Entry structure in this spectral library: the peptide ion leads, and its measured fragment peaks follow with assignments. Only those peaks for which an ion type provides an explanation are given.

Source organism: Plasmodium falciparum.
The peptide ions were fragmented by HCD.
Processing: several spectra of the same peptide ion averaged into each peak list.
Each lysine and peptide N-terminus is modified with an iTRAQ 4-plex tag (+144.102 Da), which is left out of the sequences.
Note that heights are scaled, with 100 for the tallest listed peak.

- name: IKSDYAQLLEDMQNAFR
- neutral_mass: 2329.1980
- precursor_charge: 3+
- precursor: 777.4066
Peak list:
136.08:6 Y immonium
145.11:7 intact tag
175.12:4 y1
322.19:4 y2
366.73:67 b4^2
393.22:5 y3
448.26:21 b5^2
475.26:3 b6-17^2
483.78:26 b6^2
507.27:12 y4
530.39:4 b2
538.80:4 b7-18^2
547.81:100 b7^2
595.84:5 b8-17^2
604.35:20 b8^2
618.30:7 y5-17
635.32:11 y5
732.45:18 b4
766.36:22 y6
867.52:2 a5
881.39:22 y7
895.52:9 b5
896.51:4 b5 13C
966.55:16 b6
992.43:3 y8-18
1010.43:17 y8
1094.60:5 b7
1123.52:9 y9
Confidence: high, 99%

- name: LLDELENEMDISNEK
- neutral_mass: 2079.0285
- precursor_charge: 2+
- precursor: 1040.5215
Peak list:
145.11:25 intact tag
183.11:5 internal IS-18
201.12:3 internal IS
230.20:4 a1
244.09:3 internal EN
258.19:7 b1
291.21:59 y1
371.28:3 b2
402.25:20 y2-18
420.26:11 y2
486.31:100 b3
517.27:5 y3-17
534.30:20 y3
587.35:10 a4
603.32:4 y4-18
615.35:70 b4
621.33:58 y4
700.44:4 a5
728.43:19 b5
734.42:28 y5
849.44:11 y6
857.47:16 b6
971.51:3 b7
980.48:7 y7
Confidence: high, 99%

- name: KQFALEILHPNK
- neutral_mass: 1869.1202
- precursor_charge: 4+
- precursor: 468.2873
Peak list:
145.11:41 intact tag
212.10:3 internal PN
215.14:3 internal LE-28
235.12:4 internal HP
243.13:6 internal LE
251.15:3 internal LH
251.66:11 y3^2
273.19:7 b2^2
291.22:82 y1
346.72:22 b3^2
382.24:51 b4^2
388.23:31 y2-17
405.26:51 y2
417.31:4 b1
438.78:30 b5^2
485.28:5 y11^3
502.31:96 y3
503.30:100 b6^2
545.37:4 b2
559.85:14 b7^2
621.36:4 y4-18
692.44:6 b3
763.47:14 b4
876.56:8 b5
1005.60:16 b6
Confidence: high, 99%